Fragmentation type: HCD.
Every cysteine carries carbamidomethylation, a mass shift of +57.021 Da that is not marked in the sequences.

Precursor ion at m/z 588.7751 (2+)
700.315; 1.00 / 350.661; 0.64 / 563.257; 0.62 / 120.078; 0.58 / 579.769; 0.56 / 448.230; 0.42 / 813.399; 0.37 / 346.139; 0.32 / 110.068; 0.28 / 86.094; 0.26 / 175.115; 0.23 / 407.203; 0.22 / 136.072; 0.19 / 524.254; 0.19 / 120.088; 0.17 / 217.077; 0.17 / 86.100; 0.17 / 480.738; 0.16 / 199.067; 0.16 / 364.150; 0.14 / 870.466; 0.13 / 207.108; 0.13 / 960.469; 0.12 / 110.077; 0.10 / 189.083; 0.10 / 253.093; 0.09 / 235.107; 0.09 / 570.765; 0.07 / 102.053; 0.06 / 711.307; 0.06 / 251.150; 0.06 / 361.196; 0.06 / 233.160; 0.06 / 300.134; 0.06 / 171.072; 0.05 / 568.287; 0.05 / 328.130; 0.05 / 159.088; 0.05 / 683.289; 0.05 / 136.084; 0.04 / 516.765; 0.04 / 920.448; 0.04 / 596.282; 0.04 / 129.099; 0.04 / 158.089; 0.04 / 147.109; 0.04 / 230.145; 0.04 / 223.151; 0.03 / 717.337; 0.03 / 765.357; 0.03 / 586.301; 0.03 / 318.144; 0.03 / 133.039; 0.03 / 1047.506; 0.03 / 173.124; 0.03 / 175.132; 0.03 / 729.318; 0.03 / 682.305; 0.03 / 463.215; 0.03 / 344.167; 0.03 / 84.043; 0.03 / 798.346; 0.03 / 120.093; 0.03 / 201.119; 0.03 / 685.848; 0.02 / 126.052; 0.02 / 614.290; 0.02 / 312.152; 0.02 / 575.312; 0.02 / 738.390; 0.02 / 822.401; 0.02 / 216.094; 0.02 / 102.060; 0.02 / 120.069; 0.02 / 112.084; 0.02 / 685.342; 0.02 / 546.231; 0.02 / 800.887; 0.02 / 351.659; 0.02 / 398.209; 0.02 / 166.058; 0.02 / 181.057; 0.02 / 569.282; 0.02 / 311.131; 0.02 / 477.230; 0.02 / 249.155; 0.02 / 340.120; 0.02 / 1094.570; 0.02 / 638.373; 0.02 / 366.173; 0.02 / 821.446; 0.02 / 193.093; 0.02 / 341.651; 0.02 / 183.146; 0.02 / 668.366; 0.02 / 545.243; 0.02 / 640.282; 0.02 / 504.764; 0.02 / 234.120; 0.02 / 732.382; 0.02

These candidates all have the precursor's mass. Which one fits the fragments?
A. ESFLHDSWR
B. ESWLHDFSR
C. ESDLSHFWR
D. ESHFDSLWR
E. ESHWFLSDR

A = ESFLHDSWR. Series b and y, matched ions: 15 for A, 4 for B, 5 for C, 5 for D and 4 for E.

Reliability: very high, 99%
Assigned peaks:
m/z 361.196: y2
m/z 448.230: y3
m/z 563.257: y4
m/z 700.315: y5
m/z 350.661: y5 2+
m/z 813.399: y6
m/z 407.203: y6 2+
m/z 960.469: y7
m/z 480.738: y7 2+
m/z 1047.506: y8
m/z 524.254: y8 2+
m/z 364.150: b3
m/z 477.230: b4
m/z 614.290: b5
m/z 729.318: b6
m/z 344.167: y2-NH3
m/z 545.243: y4-H2O
m/z 546.231: y4-NH3
m/z 682.305: y5-H2O
m/z 683.289: y5-NH3
m/z 346.139: b3-H2O
m/z 596.282: b5-H2O
m/z 711.307: b6-H2O
m/z 798.346: b7-H2O
m/z 586.301: a5
m/z 579.769: precursor-H2O 2+
m/z 235.107: internal SF
m/z 251.150: internal LH
m/z 253.093: internal HD
m/z 86.094: imm. L/I